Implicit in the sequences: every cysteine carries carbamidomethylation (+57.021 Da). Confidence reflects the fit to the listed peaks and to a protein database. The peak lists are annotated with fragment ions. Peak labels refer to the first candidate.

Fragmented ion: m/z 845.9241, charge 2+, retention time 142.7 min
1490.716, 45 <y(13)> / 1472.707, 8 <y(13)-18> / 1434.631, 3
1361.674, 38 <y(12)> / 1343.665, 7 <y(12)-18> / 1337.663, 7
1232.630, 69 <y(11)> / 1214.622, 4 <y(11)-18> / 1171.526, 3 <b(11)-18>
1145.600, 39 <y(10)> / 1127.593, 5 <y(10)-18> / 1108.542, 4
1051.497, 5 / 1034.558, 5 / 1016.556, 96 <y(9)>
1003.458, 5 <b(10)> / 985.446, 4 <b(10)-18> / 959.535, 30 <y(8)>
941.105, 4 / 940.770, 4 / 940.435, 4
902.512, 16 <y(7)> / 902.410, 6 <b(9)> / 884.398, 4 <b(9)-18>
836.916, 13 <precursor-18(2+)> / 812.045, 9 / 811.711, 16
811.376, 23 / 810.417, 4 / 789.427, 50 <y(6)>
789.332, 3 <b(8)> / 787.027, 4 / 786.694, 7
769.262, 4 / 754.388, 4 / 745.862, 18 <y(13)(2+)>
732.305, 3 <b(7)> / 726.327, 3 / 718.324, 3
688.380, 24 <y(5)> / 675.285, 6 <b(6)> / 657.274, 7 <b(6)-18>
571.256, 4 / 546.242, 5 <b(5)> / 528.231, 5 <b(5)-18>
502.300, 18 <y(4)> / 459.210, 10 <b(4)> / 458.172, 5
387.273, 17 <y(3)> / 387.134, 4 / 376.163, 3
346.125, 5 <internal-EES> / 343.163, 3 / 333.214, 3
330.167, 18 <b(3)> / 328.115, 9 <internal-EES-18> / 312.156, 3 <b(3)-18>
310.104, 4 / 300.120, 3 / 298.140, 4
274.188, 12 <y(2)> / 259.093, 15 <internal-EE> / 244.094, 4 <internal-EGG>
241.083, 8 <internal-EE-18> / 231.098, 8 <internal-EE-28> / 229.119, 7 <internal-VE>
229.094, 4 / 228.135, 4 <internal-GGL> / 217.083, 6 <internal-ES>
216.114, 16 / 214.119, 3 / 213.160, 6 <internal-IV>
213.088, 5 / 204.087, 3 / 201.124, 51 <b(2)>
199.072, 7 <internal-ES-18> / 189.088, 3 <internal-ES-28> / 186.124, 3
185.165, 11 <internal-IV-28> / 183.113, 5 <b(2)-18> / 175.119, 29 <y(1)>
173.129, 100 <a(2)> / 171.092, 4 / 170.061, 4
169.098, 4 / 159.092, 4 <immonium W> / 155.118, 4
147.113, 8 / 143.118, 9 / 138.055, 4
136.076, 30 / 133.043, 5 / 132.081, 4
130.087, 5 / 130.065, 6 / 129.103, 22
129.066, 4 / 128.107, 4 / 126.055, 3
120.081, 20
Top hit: TVEESEGGLTWDIVR
Confidence in the match: 0.99
Modified residues: none | Formula: C73H115N19O27 | Calculated monoisotopic mass: 1689.8210 Da | Error: +7.5 ppm | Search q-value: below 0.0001

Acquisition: organism=Bombyx mori. Silkworm proteins, HILIC-enriched and trypsin-digested in solution (or gel bands in-gel digested), run on an Ultimate 3000 nano-HPLC with PepMap precolumn and a Q Exactive HF by LC-MS/MS. Proteins were subjected to digestion with trypsin. Run on Q Exactive HF, fragmented with HCD.